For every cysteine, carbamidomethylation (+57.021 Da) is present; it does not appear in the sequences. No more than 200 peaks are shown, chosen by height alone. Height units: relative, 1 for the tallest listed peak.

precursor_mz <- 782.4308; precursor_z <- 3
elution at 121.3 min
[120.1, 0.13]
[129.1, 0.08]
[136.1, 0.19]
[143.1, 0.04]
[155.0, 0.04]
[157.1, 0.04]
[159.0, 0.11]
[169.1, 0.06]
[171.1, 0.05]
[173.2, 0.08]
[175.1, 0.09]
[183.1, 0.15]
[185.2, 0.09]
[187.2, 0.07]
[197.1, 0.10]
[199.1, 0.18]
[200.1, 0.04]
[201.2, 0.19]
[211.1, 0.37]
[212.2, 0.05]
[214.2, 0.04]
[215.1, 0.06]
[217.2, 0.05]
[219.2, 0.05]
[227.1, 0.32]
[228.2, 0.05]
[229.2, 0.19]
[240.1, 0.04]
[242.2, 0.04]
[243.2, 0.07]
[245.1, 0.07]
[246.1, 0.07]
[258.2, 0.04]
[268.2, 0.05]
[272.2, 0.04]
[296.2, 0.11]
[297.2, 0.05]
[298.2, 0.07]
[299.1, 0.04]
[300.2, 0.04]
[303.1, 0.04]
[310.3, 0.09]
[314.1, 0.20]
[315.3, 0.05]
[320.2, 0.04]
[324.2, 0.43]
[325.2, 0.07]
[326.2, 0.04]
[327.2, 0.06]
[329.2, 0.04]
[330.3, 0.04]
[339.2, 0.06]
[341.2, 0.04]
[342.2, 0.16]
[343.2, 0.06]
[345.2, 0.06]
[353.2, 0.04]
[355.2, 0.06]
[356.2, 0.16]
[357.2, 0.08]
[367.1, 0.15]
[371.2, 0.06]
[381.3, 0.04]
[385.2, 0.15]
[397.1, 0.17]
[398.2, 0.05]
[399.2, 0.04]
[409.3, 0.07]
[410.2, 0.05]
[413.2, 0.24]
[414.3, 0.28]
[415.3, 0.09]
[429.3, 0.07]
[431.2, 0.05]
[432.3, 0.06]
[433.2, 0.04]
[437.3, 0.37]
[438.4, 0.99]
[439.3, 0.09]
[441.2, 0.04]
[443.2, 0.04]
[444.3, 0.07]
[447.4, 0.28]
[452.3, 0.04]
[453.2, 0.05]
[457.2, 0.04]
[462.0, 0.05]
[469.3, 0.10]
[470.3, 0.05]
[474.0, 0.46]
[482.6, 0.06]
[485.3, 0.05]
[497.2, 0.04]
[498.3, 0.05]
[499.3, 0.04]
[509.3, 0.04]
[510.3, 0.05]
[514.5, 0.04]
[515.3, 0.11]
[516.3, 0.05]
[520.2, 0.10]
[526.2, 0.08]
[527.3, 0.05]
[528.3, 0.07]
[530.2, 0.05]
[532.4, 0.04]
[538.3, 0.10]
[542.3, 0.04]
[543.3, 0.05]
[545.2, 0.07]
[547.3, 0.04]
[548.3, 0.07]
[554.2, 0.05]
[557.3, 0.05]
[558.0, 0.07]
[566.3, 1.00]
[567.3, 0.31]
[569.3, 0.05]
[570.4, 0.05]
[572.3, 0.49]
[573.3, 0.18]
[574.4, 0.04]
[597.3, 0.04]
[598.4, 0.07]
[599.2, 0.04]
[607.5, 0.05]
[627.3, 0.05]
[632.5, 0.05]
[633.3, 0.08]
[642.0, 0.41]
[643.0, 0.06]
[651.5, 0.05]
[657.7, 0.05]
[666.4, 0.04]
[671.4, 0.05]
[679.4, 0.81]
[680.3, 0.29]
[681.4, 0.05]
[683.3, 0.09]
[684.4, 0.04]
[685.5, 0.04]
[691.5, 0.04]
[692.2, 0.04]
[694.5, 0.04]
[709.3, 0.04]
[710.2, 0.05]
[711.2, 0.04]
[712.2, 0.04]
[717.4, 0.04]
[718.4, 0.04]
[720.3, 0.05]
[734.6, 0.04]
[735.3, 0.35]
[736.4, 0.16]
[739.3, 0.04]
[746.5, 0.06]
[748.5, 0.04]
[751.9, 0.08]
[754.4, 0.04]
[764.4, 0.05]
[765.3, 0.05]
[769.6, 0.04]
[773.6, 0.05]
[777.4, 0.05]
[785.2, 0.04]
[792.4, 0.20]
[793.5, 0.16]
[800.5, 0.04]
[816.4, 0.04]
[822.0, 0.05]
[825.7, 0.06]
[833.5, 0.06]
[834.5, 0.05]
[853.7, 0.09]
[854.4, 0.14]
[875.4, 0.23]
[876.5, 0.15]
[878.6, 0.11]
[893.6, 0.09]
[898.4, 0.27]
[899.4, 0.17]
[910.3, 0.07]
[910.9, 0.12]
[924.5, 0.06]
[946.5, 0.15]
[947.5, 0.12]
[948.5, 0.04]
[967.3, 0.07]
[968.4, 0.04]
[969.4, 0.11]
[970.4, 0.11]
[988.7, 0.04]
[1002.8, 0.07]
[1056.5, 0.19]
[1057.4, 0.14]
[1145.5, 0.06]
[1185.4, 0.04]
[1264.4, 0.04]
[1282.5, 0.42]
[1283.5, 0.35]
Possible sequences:
  [Delta:H(2)C(2)]-IALIELITAVPESAYYGTPAAR (strong)
Precursor mass error: +1.2 ppm
Matched intensity: 42%
Bonds covered: 19 of 21
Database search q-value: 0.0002
Taxon: Salmonella phage
Marked peaks:
y1	175.1
y2	246.1
y3²⁺	159.0
y4	414.3
y5	515.3
y6	572.3
y7	735.3
y8	898.4
y9	969.4
y10	1056.5
y11	1185.4
y12	1282.5
y12²⁺	642.0
b2	211.1
b3	324.2
b4	437.3
b5	566.3
b6	679.4
b7	792.4
b8	893.6
b8-H2O	875.4
b16-H2O²⁺	878.6
a2	183.1
a3	296.2
a5	538.3
immonium Y	136.1
y4 M+1	415.3
b5 M+1	567.3
y6 M+1	573.3
b6 M+1	680.3
y7 M+1	736.4
b8-H2O M+1	876.5
y8 M+1	899.4
y10 M+1	1057.4
y12 M+1	1283.5

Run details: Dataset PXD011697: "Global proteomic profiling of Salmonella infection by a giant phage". The material is from Salmonella phage SPN3US. Sample conditions: material: cells; medium: M9CA medium with glucose. Protease: trypsin. Note that the instrument was Orbitrap Fusion Lumos. The fragment scans are low resolution (about ±0.5 m/z).